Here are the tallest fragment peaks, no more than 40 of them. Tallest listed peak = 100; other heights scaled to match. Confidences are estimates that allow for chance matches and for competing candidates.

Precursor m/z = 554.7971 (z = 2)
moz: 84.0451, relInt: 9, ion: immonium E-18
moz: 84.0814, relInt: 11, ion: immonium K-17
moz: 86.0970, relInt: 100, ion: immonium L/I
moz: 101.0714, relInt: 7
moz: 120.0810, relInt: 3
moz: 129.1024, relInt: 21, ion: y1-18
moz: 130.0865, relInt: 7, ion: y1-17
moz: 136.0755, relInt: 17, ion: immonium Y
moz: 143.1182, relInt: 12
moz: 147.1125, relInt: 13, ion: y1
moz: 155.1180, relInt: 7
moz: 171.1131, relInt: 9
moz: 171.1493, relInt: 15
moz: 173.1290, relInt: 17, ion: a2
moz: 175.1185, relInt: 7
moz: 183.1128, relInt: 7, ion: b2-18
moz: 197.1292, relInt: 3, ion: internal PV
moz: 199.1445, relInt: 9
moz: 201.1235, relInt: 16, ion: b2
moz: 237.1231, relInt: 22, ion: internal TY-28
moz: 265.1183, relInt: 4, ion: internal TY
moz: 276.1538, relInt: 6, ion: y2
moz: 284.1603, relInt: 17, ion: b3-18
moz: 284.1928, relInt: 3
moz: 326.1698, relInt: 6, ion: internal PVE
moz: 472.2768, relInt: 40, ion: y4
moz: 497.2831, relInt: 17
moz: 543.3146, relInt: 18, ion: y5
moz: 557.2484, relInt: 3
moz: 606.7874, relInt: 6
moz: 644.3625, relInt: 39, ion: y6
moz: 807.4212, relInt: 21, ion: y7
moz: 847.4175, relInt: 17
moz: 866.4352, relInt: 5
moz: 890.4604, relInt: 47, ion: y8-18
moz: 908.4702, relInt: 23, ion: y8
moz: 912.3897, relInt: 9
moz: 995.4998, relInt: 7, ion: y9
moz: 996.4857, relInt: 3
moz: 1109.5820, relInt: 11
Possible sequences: {"LSTYTAPVEK": "99%"}
Molecular formula: C50H81N11O17
Share of listed intensity explained: 77%
Bond coverage: 8 of 9
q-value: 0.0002
Protein: Dynamin N-terminal domain-containing protein (NEMVEDRAFT_v1g171246, A7SJH7)
Position in protein: 361-370
Organism: Nematostella vectensis

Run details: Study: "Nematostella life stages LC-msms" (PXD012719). The sample analysed here came from Nematostella vectensis. The study compares proteomes, especially toxin abundances, across life stages of the sea anemone Nematostella vectensis. Unfertilized eggs (4 replicates) were re-run separately from other stages to avoid carry-over of abundant adult toxins, and one adult female sample was re-run for comparability with the earlier dataset. Enzymatic digestion was performed using trypsin. Acquisition instrument: Q Exactive. Fragments with a clear isotope pattern were recalculated as singly charged ions.